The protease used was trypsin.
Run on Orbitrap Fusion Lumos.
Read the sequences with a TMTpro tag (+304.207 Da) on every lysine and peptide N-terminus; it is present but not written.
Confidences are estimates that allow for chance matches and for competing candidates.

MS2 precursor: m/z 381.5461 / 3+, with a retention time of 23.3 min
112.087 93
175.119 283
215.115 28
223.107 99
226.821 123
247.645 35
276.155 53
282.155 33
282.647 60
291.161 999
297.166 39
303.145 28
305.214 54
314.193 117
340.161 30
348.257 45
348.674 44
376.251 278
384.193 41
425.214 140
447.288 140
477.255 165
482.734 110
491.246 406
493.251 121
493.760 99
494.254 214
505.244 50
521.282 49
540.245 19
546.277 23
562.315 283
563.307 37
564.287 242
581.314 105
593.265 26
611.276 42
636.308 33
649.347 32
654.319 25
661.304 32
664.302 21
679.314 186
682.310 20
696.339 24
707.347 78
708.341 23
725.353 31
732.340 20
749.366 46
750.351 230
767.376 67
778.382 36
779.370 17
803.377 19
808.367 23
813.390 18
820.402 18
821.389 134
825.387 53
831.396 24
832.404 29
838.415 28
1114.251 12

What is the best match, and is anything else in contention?
#1 AADSYRR (prob. 99%)

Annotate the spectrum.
[(112.087, "imm. R-NH3"), (175.119, "y(1)"), (247.645, "y(3)(2+)"), (282.155, "y(4)-H2O(2+)"), (282.647, "y(4)-NH3(2+)"), (291.161, "y(4)(2+)"), (305.214, "whole tag"), (314.193, "y(2)-NH3"), (340.161, "y(5)-NH3(2+)"), (348.257, "a(1)"), (348.674, "y(5)(2+)"), (376.251, "b(1)"), (384.193, "y(6)(2+)"), (447.288, "b(2)"), (477.255, "y(3)-NH3"), (562.315, "b(3)"), (563.307, "y(4)-H2O"), (564.287, "y(4)-NH3"), (581.314, "y(4)"), (649.347, "b(4)"), (679.314, "y(5)-NH3"), (696.339, "y(5)"), (749.366, "y(6)-H2O"), (750.351, "y(6)-NH3"), (767.376, "y(6)")]